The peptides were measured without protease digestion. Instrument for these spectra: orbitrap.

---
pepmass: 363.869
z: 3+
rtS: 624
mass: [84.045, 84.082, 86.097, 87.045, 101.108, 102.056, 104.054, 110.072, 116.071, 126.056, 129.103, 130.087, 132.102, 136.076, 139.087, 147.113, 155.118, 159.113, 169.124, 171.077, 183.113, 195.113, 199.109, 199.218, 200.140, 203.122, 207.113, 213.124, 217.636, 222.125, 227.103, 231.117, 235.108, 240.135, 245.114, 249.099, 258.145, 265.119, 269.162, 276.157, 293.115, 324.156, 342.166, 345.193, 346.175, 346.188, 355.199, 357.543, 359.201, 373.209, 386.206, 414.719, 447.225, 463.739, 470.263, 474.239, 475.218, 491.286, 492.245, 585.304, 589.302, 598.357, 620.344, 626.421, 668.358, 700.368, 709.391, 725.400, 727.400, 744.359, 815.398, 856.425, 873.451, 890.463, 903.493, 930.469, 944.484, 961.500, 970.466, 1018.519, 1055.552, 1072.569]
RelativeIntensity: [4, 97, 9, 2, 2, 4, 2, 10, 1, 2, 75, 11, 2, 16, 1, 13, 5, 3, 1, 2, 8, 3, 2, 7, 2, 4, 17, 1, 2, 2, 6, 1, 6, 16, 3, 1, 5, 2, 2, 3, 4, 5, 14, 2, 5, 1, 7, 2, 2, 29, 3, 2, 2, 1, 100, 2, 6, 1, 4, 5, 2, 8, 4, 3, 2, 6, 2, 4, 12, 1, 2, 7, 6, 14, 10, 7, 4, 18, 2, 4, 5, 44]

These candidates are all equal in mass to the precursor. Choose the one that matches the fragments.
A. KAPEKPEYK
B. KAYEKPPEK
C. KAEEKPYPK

KAYEKPPEK, listed as B.

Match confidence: firm, 99%
Fragment annotation: 84.05 -> Imm-E-H2O | 84.08 -> Imm-K-NH3 | 101.11 -> a1 | 102.06 -> Imm-E | 129.10 -> y1-H2O | 130.09 -> y1-NH3 | 136.08 -> Imm-Y | 147.11 -> y1 | 183.11 -> b2-NH3 | 195.11 -> int(PP) | 199.11 -> int(PE-CO) | 200.14 -> b2 | 207.11 -> int(AY-CO) | 227.10 -> int(PE) | 235.11 -> int(AY) | 258.15 -> y2-H2O | 265.12 -> int(YE-CO) | 276.16 -> y2 | 293.12 -> int(YE) | 324.16 -> int(PPE) | 345.19 -> b3-H2O | 346.18 -> b3-NH3 | 355.20 -> y3-H2O | 359.20 -> b6++ | 373.21 -> y3 | 463.74 -> b8-NH3++ | 470.26 -> y4 | 474.24 -> b4-H2O | 475.22 -> b4-NH3 | 492.25 -> b4 | 598.36 -> y5 | 620.34 -> b5 | 700.37 -> b6-NH3 | 709.39 -> y6-H2O | 727.40 -> y6 | 890.46 -> y7 | 961.50 -> y8